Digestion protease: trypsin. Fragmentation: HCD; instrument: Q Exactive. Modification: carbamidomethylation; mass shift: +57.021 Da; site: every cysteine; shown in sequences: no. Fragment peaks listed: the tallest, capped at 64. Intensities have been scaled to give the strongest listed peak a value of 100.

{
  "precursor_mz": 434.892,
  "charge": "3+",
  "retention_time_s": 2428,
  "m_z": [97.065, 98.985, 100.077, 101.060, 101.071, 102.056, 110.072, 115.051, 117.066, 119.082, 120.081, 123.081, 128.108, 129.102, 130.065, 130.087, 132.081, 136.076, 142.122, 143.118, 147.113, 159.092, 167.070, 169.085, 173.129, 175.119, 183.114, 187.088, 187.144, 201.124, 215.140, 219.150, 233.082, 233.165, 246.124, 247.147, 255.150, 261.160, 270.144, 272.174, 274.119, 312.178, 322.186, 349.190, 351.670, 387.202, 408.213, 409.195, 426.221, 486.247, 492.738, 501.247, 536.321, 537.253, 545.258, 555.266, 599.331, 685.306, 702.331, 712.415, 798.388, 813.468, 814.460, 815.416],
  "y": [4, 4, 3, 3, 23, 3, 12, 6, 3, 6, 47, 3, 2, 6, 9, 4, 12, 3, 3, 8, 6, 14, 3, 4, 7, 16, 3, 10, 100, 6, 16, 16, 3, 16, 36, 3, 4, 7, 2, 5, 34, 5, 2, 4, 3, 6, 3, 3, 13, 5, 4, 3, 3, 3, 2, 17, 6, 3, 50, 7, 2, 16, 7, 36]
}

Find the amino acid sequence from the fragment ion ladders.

The uncharged mass of the precursor at m/z 434.892 (3+) is 1301.654 Da.

The y series goes from the C-terminus, and its starting value is water plus a proton (19.018):
y1 175.119: +156.101 = R
y2 312.178: +137.059 = H
y3 426.221: +114.043 = N
y4 555.266: +129.045 = E
y5 702.331: +147.065 = F
y6 815.416: +113.085 = L/I
Remaining mass between the last y ion and MH+: 487.25 = unidentified residues

Putting the steps together: (487.25 Da)LFENHR. This is not a full sequence. Read L as L or I.

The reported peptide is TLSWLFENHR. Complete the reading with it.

Gap 487.25 -> TLSW (487.243)
Its calculated mass is 1301.652 Da, and the precursor gives 1301.654.

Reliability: 99%
Peak identities: 102.056 is imm. E; 110.072 is imm. H; 120.081 is imm. F; 159.092 is imm. W; 173.129 is internal LS-CO; 175.119 is y1; 183.114 is internal LS-H2O; 187.144 is a2; 201.124 is internal LS; 215.140 is b2; 233.165 is internal LF-CO; 246.124 is internal SW-CO; 261.160 is internal LF; 274.119 is internal SW; 312.178 is y2; 351.670 is y5++; 387.202 is internal LSW; 408.213 is y6++; 409.195 is y3-NH3; 426.221 is y3; 492.738 is y7-NH3++; 501.247 is y7++; 537.253 is y4-H2O; 555.266 is y4; 685.306 is y5-NH3; 702.331 is y5; 798.388 is y6-NH3; 815.416 is y6